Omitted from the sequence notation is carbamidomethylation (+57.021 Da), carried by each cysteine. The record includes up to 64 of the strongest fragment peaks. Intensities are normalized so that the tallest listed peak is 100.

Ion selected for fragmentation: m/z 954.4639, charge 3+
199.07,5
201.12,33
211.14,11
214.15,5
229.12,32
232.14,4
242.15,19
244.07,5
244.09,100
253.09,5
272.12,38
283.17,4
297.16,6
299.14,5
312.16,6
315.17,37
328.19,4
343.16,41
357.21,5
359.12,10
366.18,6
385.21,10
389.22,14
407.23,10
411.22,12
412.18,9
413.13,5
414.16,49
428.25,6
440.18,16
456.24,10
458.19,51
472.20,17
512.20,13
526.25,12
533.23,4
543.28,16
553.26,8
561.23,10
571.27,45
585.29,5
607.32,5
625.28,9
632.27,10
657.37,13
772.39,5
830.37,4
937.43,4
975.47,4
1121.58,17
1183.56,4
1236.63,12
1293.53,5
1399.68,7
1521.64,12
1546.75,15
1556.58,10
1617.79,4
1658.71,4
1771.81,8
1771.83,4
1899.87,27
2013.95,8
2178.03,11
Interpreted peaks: 244.09 b3, 272.12 int(GVD), 299.14 int(PSN), 315.17 a4, 328.19 int(VDI), 343.16 b4, 366.18 int(FAF), 385.21 int(GVDI), 389.22 y3-H2O, 407.23 y3, 414.16 int(PSND), 440.18 b5-H2O, 458.19 b5, 543.28 a6, 553.26 b6-H2O, 561.23 int(PSNDF), 571.27 b6, 632.27 int(PSNDFA), 657.37 y5, 772.39 y6, 1236.63 y10, 1399.68 y11, 1546.75 y12, 1617.79 y13, 2178.03 y18
Proposed sequence: DAGVDIIPSNDFAFYDHVLDHIQLF (confident, 99%)
Mods: none | Precursor mass error: -0.3 ppm | Intensity explained: 59% | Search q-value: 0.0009 | From protein: 5-methyltetrahydropteroyltriglutamate--homocysteine S-methyltransferase (BJF96_g7492, A0A2J8FR33) | Location: 52-76 | Stretches of unproven order: D1-G3, P8-F12, D16-L19, H21-I22, Q23-F25

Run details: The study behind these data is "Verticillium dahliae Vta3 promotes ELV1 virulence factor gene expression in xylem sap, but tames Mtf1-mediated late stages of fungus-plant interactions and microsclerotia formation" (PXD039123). The sample analysed here came from Verticillium dahliae JR2. Conditions of this sample: strain: JR2; material: mycelium; medium: potato dextrose medium; time: 5 days growth; extract: GFP-Trap pull-down eluate. Enzyme: trypsin. MS used: Q Exactive HF. Peaks come from MaxQuant's processed lists, in which most multiply charged fragments are given as 1+.